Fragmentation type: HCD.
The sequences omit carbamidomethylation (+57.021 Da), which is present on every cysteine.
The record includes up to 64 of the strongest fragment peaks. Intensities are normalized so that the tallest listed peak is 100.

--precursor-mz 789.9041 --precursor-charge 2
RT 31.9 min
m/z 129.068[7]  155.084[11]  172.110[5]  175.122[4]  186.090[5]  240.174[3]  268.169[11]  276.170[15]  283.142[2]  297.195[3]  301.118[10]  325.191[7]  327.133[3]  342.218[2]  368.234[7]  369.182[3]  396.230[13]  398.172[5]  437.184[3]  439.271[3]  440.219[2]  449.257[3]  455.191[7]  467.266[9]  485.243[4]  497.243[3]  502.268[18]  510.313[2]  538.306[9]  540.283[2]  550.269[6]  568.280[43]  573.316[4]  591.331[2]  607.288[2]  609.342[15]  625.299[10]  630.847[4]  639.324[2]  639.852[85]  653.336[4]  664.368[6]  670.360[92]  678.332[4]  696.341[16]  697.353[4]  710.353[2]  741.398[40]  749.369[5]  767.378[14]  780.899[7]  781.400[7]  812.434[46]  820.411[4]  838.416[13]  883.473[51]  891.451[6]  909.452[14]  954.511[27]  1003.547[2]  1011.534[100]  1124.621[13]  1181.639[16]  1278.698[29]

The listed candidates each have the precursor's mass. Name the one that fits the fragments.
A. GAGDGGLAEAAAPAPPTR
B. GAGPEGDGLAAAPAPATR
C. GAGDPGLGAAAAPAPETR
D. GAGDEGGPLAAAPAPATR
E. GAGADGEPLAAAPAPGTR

It's C: GAGDPGLGAAAAPAPETR. Matched b and y ions: 8 for A, 6 for B, 24 for C, 8 for D and 5 for E.

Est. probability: 99%
Annotated peaks:
- b2+, 129.068
- internal-PG, 155.084
- y1+, 175.122
- b3+, 186.090
- internal-PGL, 268.169
- y2+, 276.170
- b4+, 301.118
- internal-PGLG, 325.191
- internal-GDPG, 327.133
- internal-PGLGA, 396.230
- b5+, 398.172
- b6-H2O+, 437.184
- b6+, 455.191
- internal-PGLGAA, 467.266
- y4-NH3+, 485.243
- y4+, 502.268
- a7+, 540.283
- b7-H2O+, 550.269
- b7+, 568.280
- b8-H2O+, 607.288
- b8+, 625.299
- y14-H2O++, 630.847
- y14++, 639.852
- y6-NH3+, 653.336
- y6+, 670.360
- b9-H2O+, 678.332
- b9+, 696.341
- y7+, 741.398
- b10-H2O+, 749.369
- b10+, 767.378
- p-H2O++, 780.899
- p-NH3++, 781.400
- y8+, 812.434
- b11-H2O+, 820.411
- b11+, 838.416
- y9+, 883.473
- b12-H2O+, 891.451
- b12+, 909.452
- y10+, 954.511
- y11+, 1011.534
- y12+, 1124.621
- y13+, 1181.639
- y14+, 1278.698